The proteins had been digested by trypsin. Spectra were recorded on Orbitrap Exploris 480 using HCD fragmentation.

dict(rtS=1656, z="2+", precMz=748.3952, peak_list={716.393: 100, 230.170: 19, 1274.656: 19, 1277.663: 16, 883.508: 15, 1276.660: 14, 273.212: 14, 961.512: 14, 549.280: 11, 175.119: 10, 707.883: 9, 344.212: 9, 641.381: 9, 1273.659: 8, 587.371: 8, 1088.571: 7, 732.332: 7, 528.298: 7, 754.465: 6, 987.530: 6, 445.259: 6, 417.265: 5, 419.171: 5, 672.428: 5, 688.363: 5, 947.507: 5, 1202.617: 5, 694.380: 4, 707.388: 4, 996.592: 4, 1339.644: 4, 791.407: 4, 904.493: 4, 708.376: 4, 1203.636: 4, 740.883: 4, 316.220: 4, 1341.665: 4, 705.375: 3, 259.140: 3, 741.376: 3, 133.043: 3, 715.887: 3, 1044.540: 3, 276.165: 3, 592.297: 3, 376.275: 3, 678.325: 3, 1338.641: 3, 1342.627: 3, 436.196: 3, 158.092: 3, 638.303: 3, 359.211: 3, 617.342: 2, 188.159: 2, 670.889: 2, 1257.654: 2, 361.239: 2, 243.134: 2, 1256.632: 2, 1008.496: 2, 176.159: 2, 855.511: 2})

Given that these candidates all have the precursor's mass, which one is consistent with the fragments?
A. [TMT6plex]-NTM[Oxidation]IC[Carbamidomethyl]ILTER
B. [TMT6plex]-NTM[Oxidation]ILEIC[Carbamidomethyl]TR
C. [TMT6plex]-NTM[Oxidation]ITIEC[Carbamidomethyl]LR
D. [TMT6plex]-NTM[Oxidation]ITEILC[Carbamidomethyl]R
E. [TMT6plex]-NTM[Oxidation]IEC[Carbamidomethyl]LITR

Candidate B.

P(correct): 99%
Annotated peaks: 175.12 = y1, 276.17 = y2, 436.20 = y3, 549.28 = y4, 678.33 = y5, 791.41 = y6, 904.49 = y7, 344.21 = b1, 445.26 = b2, 592.30 = b3, 705.38 = b4, 947.51 = b6, 158.09 = y1-NH3, 259.14 = y2-NH3, 419.17 = y3-NH3, 987.53 = y8-CH4SO, 1088.57 = y9-CH4SO, 528.30 = b3-CH4SO, 641.38 = b4-CH4SO, 754.47 = b5-CH4SO, 883.51 = b6-CH4SO, 996.59 = b7-CH4SO, 1202.62 = b8-H2O, 316.22 = a1, 417.27 = a2, 716.39 = p-CH4SO 2+, 133.04 = C(cam) immonium, 230.17 = tag ion